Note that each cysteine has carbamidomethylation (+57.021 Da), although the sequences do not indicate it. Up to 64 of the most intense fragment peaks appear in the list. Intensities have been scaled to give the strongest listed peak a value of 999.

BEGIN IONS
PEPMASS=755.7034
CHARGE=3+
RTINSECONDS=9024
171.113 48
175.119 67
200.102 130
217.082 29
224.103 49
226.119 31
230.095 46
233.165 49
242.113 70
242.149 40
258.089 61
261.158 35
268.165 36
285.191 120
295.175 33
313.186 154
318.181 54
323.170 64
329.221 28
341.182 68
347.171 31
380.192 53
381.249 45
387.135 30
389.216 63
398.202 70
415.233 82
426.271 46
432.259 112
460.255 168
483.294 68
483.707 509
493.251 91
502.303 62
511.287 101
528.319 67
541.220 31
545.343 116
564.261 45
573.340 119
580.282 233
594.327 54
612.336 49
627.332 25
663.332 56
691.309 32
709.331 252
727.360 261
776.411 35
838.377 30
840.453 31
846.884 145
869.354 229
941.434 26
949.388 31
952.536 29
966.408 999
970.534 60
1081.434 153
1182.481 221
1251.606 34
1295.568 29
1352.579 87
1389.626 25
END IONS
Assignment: AAGLFLPGSVGITDPCESGNFR, very high
PTMs: only the fixed ones; Molecular formula: C99H153N27O32S; Calculated mass: 2264.0896 Da; Backbone bonds with an ion: 14 of 21; Protein: Interleukin enhancer-binding factor 2 (ILF2, Q12905); Species: Homo sapiens
Interpreted peaks: 171.113 (GL internal), 175.119 (y1), 200.102 (b3), 217.082 (TD internal), 224.103 (PGS-18 internal), 230.095 (PC-28 internal), 233.165 (LF-28 internal), 242.113 (PGS internal), 242.149 (AGL internal), 258.089 (PC internal), 261.158 (LF internal), 268.165 (LPG internal), 285.191 (a4), 295.175 (b4-18), 313.186 (b4), 318.181 (GLF internal), 341.182 (PGSV internal), 387.135 (PCE internal), 389.216 (AGLF internal), 398.202 (PGSVG internal), 415.233 (FLPG internal), 432.259 (a5), 460.255 (b5), 483.707 (y8^2+), 493.251 (y4), 511.287 (PGSVGI internal), 541.220 (y9^2+), 545.343 (a6), 573.340 (b6), 580.282 (y5), 691.309 (y6-18), 709.331 (y6), 838.377 (y16-17^2+), 846.884 (y16^2+), 869.354 (y7), 949.388 (y8-17), 966.408 (y8), 970.534 (b11), 1081.434 (y9), 1182.481 (y10), 1295.568 (y11), 1352.579 (y12)

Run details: Organism: Homo sapiens. Conditions of this sample: material: cultured cells; medium: RPMI 1640 with 10% fetal calf serum. The technique used to fragment the peptides was HCD.